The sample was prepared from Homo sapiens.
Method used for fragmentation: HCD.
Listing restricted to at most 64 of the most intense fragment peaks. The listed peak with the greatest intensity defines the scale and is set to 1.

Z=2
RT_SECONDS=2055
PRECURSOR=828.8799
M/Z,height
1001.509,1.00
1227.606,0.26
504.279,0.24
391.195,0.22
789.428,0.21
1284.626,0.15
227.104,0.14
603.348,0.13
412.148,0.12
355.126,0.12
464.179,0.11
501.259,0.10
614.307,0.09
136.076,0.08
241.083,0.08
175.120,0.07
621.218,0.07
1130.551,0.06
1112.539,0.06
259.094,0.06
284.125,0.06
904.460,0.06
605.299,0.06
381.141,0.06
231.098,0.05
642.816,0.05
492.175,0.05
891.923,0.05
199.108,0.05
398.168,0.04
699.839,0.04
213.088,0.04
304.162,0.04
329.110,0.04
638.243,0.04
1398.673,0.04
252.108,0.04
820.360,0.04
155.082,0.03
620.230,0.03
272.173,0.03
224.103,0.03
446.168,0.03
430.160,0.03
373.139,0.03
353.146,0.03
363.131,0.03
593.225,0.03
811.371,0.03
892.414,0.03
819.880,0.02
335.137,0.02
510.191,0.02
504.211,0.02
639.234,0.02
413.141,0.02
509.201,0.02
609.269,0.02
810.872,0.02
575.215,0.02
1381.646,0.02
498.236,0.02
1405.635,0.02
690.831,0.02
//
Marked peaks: 175.120 y1 +R, 304.162 y2 +E, 391.195 y3 +S, 504.279 y4 +L, 603.348 y5 +V, 789.428 y6 +W, 904.460 y7 +D, 1001.509 y8 +P, 501.259 y8 2+, 1130.551 y9 +E, 1227.606 y10 +P, 614.307 y10 2+, 1284.626 y11 +G, 642.816 y11 2+, 1398.673 y12 +N, 699.839 y12 2+, 259.094 b2 +EE, 373.139 b3 +N, 430.160 b4 +G, 1112.539 y9-H2O, 605.299 y10-H2O 2+, 1381.646 y12-NH3, 690.831 y12-H2O 2+, 241.083 b2-H2O, 355.126 b3-H2O, 412.148 b4-H2O, 509.201 b5-H2O, 638.243 b6-H2O, 639.234 b6-NH3, 231.098 a2, 819.880 p-H2O 2+, 155.082 internal GP, 199.108 internal PE-CO, 213.088 internal PD, 227.104 internal PE, 284.125 internal GPE, 398.168 internal ENGP, 498.236 internal PDWV
Proposed peptide: EENGPEPDWVLSER
Assignment confidence: confident, 99%
Competing matches: nothing close
Monoisotopic mass: 1655.7427 Da; Error: +1.5 ppm; Protein: Reticulocalbin-1 (RCN1, Q15293); Protein's organism: Homo sapiens; Neutral mass: 1655.745 Da